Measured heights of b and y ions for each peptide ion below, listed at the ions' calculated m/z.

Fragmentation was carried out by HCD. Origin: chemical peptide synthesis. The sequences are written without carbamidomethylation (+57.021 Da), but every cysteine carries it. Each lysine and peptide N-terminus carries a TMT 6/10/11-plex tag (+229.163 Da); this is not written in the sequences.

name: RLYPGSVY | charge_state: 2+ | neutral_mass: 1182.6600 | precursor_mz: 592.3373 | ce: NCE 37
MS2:
- 182.081 | 490 y(1)
- 281.150 | 180 y(2)
- 380.239 | 140 b(4)++
- 386.271 | 240 b(1)
- 408.750 | 340 b(5)++
- 452.266 | 999 b(6)++
- 499.355 | 130 b(2)
- 501.800 | 190 b(7)++
- 522.256 | 160 y(5)
- 662.419 | 270 b(3)
- 816.493 | 250 b(5)
- 903.525 | 769 b(6)

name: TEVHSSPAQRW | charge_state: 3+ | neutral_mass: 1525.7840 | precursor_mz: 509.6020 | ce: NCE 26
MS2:
- 329.177 | 160 y(5)++
- 348.698 | 619 b(4)++
- 372.693 | 30 y(6)++
- 392.214 | 450 b(5)++
- 435.730 | 300 b(6)++
- 460.260 | 340 b(2)
- 484.738 | 140 y(8)++
- 489.257 | 60 y(3)
- 519.775 | 40 b(8)++
- 534.273 | 180 y(9)++
- 559.329 | 769 b(3)
- 657.347 | 999 y(5)
- 696.388 | 100 b(4)
- 744.379 | 480 y(6)
- 783.420 | 20 b(5)
- 831.411 | 839 y(7)
- 870.452 | 40 b(6)

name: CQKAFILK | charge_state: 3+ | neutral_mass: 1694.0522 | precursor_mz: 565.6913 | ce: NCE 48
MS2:
- 376.276 | 999 y(1)
- 390.201 | 659 b(1)
- 438.262 | 410 b(3)++
- 473.781 | 500 b(4)++
- 489.360 | 679 y(2)
- 518.259 | 340 b(2)
- 547.315 | 480 b(5)++
- 602.444 | 210 y(3)
- 603.857 | 90 b(6)++
- 653.437 | 20 y(7)++
- 749.512 | 200 y(4)
- 820.549 | 160 y(5)
- 875.517 | 70 b(3)
- 946.554 | 90 b(4)

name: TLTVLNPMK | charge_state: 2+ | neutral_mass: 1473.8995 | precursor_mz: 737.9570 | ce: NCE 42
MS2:
- 331.218 | 829 b(1)
- 376.276 | 829 y(1)
- 444.302 | 549 b(2)
- 507.316 | 140 y(2)
- 545.350 | 939 b(3)
- 604.369 | 999 y(3)
- 644.418 | 609 b(4)
- 718.412 | 290 y(4)
- 757.502 | 320 b(5)
- 831.496 | 160 y(5)
- 871.545 | 240 b(6)
- 930.564 | 50 y(6)
- 1031.612 | 30 y(7)

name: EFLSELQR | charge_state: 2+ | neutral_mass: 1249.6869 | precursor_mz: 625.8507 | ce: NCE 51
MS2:
- 175.119 | 989 y(1)
- 303.178 | 120 y(2)
- 359.213 | 999 b(1)
- 416.262 | 150 y(3)
- 506.281 | 959 b(2)
- 619.365 | 460 b(3)
- 632.336 | 60 y(5)
- 706.397 | 310 b(4)
- 835.440 | 130 b(5)
- 892.489 | 50 y(7)